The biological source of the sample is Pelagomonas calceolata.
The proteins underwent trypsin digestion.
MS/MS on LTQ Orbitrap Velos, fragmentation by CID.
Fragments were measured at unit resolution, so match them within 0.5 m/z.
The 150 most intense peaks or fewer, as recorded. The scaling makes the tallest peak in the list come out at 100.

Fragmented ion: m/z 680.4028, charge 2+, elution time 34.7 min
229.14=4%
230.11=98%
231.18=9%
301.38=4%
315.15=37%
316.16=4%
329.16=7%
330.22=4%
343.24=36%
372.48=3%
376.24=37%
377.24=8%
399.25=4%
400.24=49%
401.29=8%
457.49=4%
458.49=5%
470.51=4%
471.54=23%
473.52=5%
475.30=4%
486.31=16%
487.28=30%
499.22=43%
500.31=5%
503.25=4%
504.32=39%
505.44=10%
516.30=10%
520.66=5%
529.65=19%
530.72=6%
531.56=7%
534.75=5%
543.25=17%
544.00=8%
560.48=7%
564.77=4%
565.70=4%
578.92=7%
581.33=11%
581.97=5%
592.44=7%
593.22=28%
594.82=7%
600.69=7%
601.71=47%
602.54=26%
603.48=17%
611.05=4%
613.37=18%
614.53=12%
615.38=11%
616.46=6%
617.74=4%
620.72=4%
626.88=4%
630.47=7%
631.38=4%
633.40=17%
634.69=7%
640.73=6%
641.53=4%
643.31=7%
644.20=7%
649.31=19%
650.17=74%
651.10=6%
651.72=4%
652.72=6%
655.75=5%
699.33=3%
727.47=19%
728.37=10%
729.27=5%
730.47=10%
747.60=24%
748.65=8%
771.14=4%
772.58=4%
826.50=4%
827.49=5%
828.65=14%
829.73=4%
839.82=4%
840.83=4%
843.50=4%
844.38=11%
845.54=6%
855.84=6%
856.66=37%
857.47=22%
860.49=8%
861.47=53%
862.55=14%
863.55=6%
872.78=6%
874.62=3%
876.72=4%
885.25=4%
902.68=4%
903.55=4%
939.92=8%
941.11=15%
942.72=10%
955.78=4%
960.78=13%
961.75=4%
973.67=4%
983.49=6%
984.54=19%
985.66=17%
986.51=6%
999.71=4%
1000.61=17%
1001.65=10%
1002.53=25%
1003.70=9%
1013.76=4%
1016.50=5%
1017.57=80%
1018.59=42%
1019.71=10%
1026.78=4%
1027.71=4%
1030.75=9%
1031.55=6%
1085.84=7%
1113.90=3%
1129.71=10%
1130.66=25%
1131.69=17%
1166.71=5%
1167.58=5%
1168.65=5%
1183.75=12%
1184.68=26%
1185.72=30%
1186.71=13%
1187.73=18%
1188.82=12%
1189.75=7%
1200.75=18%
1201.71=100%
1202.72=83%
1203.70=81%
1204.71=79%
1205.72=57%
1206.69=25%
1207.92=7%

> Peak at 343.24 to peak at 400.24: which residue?
The peaks are 57.00 apart, matching glycine (G) with residue mass 57.02.

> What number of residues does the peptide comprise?
8 residues long.

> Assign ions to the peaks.
376.24 (y1), 504.32 (y2), 633.40 (y3), 861.47 (y5), 1017.57 (y7), 343.24 (b1), 400.24 (b2), 499.22 (b3), 613.37 (b4), 727.47 (b5), 984.54 (b7), 486.31 (y2-H2O), 487.28 (y2-NH3), 843.50 (y5-H2O), 844.38 (y5-NH3), 315.15 (a1), 377.24 (y1 iso1), 401.29 (b2 iso1), 500.31 (b3 iso1), 505.44 (y2 iso1), 728.37 (b5 iso1), 845.54 (y5-NH3 iso1), 862.55 (y5 iso1), 1018.59 (y7 iso1)

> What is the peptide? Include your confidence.
- [+229.1629]-IGVNNEQK[+229.1629]: 0.99

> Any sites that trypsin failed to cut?
No site was missed.

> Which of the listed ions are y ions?
y1, y2, y3, y5 and y7.